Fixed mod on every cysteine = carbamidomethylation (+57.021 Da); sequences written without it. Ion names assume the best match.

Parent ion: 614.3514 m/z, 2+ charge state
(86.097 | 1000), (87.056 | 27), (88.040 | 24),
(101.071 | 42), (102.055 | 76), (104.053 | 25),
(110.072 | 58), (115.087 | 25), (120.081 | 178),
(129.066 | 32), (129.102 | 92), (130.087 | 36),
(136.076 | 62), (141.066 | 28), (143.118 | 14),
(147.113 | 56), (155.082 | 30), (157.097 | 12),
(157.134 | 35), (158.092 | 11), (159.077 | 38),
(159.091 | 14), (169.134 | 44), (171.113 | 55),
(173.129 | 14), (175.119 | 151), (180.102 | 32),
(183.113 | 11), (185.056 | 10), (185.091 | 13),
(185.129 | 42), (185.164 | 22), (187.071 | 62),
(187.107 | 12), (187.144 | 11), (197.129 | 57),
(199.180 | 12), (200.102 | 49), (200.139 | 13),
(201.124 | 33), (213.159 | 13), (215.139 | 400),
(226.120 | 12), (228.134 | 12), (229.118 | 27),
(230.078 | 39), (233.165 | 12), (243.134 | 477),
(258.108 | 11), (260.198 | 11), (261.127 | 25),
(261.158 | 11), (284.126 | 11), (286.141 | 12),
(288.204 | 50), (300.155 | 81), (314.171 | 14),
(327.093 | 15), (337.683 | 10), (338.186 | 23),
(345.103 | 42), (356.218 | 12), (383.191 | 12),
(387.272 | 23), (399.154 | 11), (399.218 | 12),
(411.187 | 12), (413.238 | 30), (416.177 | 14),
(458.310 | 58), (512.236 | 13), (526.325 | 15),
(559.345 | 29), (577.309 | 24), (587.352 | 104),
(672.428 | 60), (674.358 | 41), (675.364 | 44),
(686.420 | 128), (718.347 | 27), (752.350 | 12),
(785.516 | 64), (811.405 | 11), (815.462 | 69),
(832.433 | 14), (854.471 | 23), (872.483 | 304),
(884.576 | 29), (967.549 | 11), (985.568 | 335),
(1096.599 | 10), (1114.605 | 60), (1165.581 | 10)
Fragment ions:
y1 +R 175.12
y2 +L 288.20
y3 +V 387.27
y4 +A 458.31
y5 +E 587.35
y6 +V 686.42
y7 +E 815.46
y8 +G 872.48
y9 +L 985.57
y10 +E 1114.61
b2 +IE 243.13
b3 +L 356.22
b4 +G 413.24
y1-NH3 158.09
y8-H2O 854.47
y9-H2O 967.55
y10-H2O 1096.60
a2 215.14
int. LG-CO 143.12
int. GE-CO 159.08
int. LG 171.11
int. VL-CO 185.16
int. GE 187.07
int. EV-CO 201.12
int. VL 213.16
int. EV 229.12
int. GEV 286.14
int. ELG 300.16
L/I immonium 86.10
E immonium 102.06
Candidate: IELGEVEAVLR
Confidence: 0.99
Modifications: none
Formula: C54H94N14O18
Error: +1.0 ppm
Intensity explained: 67%
Bonds covered: 10 of 10
Neutral mass: 1226.688 Da
Order not fixed by the main ion series: none

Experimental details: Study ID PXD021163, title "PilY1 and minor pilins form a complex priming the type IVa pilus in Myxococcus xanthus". In terms of species, the sample is from Myxococcus xanthus DK 1622. Sample details: strain: DK1622 derivative. Digest: trypsin. The instrument was Q Exactive.